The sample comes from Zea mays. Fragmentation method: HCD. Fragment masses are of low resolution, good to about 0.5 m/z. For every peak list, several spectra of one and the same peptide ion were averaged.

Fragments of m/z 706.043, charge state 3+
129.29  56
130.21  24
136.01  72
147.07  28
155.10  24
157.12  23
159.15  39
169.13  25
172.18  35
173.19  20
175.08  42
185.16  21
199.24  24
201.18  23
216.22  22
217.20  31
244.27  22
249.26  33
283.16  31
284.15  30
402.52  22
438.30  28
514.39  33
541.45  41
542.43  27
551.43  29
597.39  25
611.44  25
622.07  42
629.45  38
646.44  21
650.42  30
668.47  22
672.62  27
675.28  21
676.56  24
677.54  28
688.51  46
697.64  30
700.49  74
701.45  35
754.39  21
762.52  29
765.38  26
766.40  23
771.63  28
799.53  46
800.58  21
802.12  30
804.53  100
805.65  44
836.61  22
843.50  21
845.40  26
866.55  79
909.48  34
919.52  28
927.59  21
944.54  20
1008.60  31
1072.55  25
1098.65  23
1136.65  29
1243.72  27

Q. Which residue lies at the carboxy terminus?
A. Lysine (K)

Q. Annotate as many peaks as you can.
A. 147.07 = y1+, 438.30 = y4+, 551.43 = y5+, 650.42 = y6+, 804.53 = y8+, 919.52 = y9+, 136.01 = b2++, 629.45 = b6+, 700.49 = b7+, 799.53 = b8+, 927.59 = b9+, 1098.65 = b11+, 216.22 = y2-H2O+, 217.20 = y2-NH3+, 611.44 = b6-H2O+, 129.29 = a1+ or y1-H2O+, 701.45 = b7+ 13C, 800.58 = b8+ 13C, 805.65 = y8+ 13C

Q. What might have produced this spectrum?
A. RLGSNTAVQGNVDPGVLFGSK (almost certain, 99%)

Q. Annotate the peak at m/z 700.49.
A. The ion at m/z 700.49 is b7+, corresponding to the first 7 residues (RLGSNTA), charge 1+.